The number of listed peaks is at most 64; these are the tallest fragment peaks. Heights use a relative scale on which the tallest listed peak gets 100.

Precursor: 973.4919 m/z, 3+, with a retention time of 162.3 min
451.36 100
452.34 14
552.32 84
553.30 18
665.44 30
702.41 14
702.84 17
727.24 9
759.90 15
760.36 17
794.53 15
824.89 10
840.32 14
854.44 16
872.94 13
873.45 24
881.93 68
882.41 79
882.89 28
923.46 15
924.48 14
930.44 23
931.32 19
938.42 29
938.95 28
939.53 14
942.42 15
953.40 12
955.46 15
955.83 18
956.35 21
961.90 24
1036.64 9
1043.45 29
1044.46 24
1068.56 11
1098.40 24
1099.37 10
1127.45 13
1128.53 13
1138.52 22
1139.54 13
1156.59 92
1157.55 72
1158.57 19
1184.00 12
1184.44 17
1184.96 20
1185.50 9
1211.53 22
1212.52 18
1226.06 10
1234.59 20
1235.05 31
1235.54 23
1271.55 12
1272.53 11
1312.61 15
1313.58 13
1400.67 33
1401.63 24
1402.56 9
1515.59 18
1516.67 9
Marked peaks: 451.36 [y1], 552.32 [y2], 665.44 [y3], 794.53 [y4], 923.46 [y5], 1036.64 [y6], 702.41 [y10²⁺], 759.90 [y11²⁺], 882.41 [y13²⁺], 938.42 [y14²⁺], 1312.61 [y21²⁺], 930.44 [b8], 1043.45 [b9], 1156.59 [b10], 1271.55 [b11], 1400.67 [b12], 1515.59 [b13], 942.42 [b17²⁺], 1127.45 [b20²⁺], 1184.00 [b21²⁺], 1235.05 [b22²⁺], 452.34 [y1 isotope], 553.30 [y2 isotope], 1044.46 [b9 isotope], 1157.55 [b10 isotope], 1272.53 [b11 isotope], 1401.63 [b12 isotope], 1516.67 [b13 isotope]
Best hit: FFQSFSDALIDEDPQAALEELTK(+304.21), 99%
Mods: a TMTpro tag on K23; Error: -0.7 ppm; Backbone bonds with an ion: 13 of 22; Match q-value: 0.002; Taxon: Homo sapiens

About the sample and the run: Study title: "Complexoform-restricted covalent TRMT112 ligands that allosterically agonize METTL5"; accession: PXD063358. The biological material was derived from Homo sapiens. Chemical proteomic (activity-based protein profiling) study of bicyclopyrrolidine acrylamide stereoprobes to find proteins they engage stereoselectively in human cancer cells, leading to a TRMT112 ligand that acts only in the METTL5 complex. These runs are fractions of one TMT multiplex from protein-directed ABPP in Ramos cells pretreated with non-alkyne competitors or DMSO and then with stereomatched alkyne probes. Sample details: strain: Ramos; material: cells; extract: streptavidin enrichment of probe-labelled proteins (protein-directed ABPP); method: TMT multiplex, MS3, Orbitrap; multiplexed conditions: DMSO or competitors FWG-1A, FWG-1B, FWG-2A, FWG-2B (50 µM, 3 h) followed by alkyne probes FWG-3A, FWG-3B, FWG-4A, FWG-4B (10 µM, 1 h); fraction: 06. The digest was prepared with trypsin. Fragmentation type: CID. Fragment tolerance: 0.5 m/z.